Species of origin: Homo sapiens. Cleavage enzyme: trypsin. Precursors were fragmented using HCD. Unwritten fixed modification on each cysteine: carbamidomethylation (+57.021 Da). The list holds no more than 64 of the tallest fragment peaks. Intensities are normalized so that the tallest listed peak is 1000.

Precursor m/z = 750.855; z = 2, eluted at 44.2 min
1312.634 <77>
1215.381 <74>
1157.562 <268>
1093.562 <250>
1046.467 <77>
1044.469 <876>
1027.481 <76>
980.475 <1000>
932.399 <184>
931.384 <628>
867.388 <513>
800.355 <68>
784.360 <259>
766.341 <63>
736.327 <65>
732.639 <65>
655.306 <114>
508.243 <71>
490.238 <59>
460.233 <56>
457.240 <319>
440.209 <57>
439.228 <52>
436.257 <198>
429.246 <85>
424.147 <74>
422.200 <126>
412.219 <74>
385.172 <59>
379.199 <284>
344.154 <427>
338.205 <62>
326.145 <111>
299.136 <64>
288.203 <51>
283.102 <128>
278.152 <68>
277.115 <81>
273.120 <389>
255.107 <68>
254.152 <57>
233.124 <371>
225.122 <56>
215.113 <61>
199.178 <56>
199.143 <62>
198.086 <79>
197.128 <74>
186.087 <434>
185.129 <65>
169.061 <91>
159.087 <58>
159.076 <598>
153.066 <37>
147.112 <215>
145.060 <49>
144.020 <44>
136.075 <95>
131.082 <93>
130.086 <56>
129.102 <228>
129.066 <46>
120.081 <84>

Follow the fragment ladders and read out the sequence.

The precursor, m/z 750.855 with charge state 2+, has neutral mass 1499.695 Da.

Reading from the C-terminal end, the y series starts at water plus a proton (19.018):
y1 147.112: +128.094 = K
y2 278.152: +131.040 = M
y3 379.199: +101.047 = T
y4 508.243: +129.044 = E
y5 655.306: +147.063 = F
y6 784.360: +129.054 = E
y7 931.384: +147.024 = M(+15.99)
y8 1044.469: +113.085 = L/I
y9 1157.562: +113.093 = L/I
From the last y ion up to MH+: 343.14 = a gap of unknown composition

b ions: N-terminus first, starting mass one proton (1.007):
b2 159.076: +158.069 = a gap that fits A + S, or G + T (order open)
b4 344.154: +185.078 = a gap that fits A + N, or G + Q (order open)
b5 457.240: +113.086 = L/I

These singly charged ions give only part of the sequence: [gap 158.069][gap 185.078]LLM(ox)EFETMK. I and L are not distinguished.

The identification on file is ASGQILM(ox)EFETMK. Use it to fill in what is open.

The gap of 158.069 is AS, calculated 158.069.
The gap of 185.078 is GQ, calculated 185.080.
The whole peptide comes to 1499.700 Da, against 1499.695 measured.

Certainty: 99%
Labelled peaks: 147.112 (y1+), 278.152 (y2+), 379.199 (y3+), 508.243 (y4+), 655.306 (y5+), 784.360 (y6+), 931.384 (y7+), 1044.469 (y8+), 1157.562 (y9+), 159.076 (b2+), 344.154 (b4+), 457.240 (b5+), 129.102 (y1-H2O+), 130.086 (y1-NH3+), 490.238 (y4-H2O+), 766.341 (y6-H2O+), 867.388 (y7-CH4SO+), 980.475 (y8-CH4SO+), 1093.562 (y9-CH4SO+), 198.086 (b3-H2O+), 326.145 (b4-H2O+), 439.228 (b5-H2O+), 440.209 (b5-NH3+), 131.082 (a2+), 429.246 (a5+), 145.060 (SG internal), 186.087 (GQ internal), 255.107 (SGQ-H2O internal), 273.120 (SGQ internal), 277.115 (EF internal), 120.081 (Imm-F)